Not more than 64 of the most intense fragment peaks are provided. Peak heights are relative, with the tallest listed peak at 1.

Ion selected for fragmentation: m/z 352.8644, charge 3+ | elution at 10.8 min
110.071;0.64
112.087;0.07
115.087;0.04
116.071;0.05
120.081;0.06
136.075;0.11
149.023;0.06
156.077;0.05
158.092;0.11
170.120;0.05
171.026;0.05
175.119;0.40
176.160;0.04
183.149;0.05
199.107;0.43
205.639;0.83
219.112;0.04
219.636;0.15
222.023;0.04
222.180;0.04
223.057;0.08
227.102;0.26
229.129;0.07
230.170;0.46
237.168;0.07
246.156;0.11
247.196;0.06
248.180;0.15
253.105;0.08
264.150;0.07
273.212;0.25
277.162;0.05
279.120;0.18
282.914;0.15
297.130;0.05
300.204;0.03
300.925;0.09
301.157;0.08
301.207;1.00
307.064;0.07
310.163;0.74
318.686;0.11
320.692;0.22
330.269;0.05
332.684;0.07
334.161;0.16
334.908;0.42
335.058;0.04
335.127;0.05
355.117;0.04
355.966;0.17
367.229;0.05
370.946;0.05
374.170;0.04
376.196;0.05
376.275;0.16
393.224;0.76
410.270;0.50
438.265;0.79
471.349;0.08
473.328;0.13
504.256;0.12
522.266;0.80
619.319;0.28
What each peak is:
| m/z | ion |
|---|---|
| 301.207 | b1 |
| 522.266 | y4 |
| 438.265 | b2 |
| 393.224 | y3 |
| 310.163 | y5(2+) |
| 110.071 | Imm-H |
| 410.270 | a2 |
| 230.170 | intact tag |
| 199.107 | internal-PE-CO |
| 175.119 | y1 |
| 619.319 | y5 |
| 227.102 | internal-PE |
| 273.212 | a1 |
| 219.636 | b2(2+) |
| 504.256 | y4-H2O |
| 158.092 | y1-NH3 |
| 246.156 | y2 |
| 301.157 | y5-H2O(2+) |
| 332.684 | b4(2+) |
| 112.087 | Imm-R-NH3 |
| 229.129 | y2-NH3 |
| 120.081 | Imm-F |
| 376.196 | y3-NH3 |
| 374.170 | internal-PEF |
| 219.112 | internal-FA |
Leading candidate: [+229.1629]-AHPEFAR
Confidence: 0.99
PTMs: a TMT 6/10/11-plex tag on the N-terminus | Theoretical neutral mass: 1055.5715 Da | Precursor mass error: -0.1 ppm | Bond coverage: 6 of 6 | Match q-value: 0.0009 | Measured neutral mass: 1055.571 Da

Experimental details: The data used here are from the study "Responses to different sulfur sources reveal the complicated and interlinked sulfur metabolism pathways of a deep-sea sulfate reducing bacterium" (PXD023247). The biological source of the sample is Oceanidesulfovibrio marinus. Recorded for this sample: run type: fraction series; strain: CS1; material: cells. Digestion of the proteins employed trypsin. Spectra were acquired by HCD fragmentation; the instrument was Q Exactive Plus.